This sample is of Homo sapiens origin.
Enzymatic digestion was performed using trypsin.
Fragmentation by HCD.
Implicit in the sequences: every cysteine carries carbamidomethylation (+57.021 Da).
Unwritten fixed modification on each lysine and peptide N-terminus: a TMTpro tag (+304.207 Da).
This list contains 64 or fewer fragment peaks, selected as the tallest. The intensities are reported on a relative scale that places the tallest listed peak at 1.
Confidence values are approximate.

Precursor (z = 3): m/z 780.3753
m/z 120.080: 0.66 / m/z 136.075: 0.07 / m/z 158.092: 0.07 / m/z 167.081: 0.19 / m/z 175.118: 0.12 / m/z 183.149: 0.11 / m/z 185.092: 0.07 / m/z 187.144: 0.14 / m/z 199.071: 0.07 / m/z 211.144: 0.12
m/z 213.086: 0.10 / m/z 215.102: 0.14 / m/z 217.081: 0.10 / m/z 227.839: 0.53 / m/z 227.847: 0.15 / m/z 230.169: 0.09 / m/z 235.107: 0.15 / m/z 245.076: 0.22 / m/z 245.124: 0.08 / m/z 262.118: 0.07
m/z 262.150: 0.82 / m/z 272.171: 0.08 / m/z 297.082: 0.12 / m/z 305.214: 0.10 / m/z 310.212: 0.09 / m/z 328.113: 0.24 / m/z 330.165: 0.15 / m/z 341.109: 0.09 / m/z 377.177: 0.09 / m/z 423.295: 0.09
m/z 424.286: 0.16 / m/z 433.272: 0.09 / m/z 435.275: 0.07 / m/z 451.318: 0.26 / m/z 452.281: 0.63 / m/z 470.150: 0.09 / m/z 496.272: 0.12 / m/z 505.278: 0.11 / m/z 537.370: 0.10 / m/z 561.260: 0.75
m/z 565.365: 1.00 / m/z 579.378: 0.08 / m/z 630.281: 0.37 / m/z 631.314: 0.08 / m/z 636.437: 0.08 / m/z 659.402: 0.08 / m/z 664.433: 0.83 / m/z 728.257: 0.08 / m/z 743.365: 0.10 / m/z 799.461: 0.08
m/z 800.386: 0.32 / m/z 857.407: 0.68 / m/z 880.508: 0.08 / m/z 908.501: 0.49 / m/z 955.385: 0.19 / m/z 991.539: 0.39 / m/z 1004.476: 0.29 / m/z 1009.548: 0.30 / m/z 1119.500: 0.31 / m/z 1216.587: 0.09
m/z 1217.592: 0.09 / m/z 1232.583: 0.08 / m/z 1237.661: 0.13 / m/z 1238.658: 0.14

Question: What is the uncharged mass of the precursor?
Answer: By the relation M = (m/z − 1.00728) × 3, M is 2338.104 Da.

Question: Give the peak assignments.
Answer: y1 +R = 175.118 | y2 +S = 262.150 | y3 +D = 377.177 | y5 +PS = 561.260 | y6 +S(+79.97) = 728.257 | y9 +GGL = 955.385 | b1 +F = 452.281 | b2 +I = 565.365 | b3 +V = 664.433 | b5 +DE = 908.501 | b6 +T = 1009.548 | b8 +LD = 1237.661 | y1-NH3 = 158.092 | y2-NH3 = 245.124 | y6-H3PO4 = 630.281 | y7-H3PO4 = 743.365 | y8-H3PO4 = 800.386 | y9-H3PO4 = 857.407 | y10-H3PO4 = 1004.476 | y11-H3PO4 = 1119.500 | y12-H3PO4 = 1232.583 | b6-H2O = 991.539 | a1 = 424.286 | a2 = 537.370 | a3 = 636.437 | a5 = 880.508 | PS-H2O internal = 167.081 | PS internal = 185.092 | VD internal = 215.102 | DE-CO internal = 217.081 | DE internal = 245.076 | FGG internal = 262.118 | TLD internal = 330.165 | immonium F = 120.080 | cleaved tag = 305.214 | b8 iso1 = 1238.658

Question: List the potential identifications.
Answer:
* FIVDETLDFGGLS(+79.97)PSDSR (98%)

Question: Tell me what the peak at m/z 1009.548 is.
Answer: The identity of the m/z 1009.548 peak is b6: the first 6 residues (FIVDET), charge 1+.

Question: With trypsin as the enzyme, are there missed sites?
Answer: None.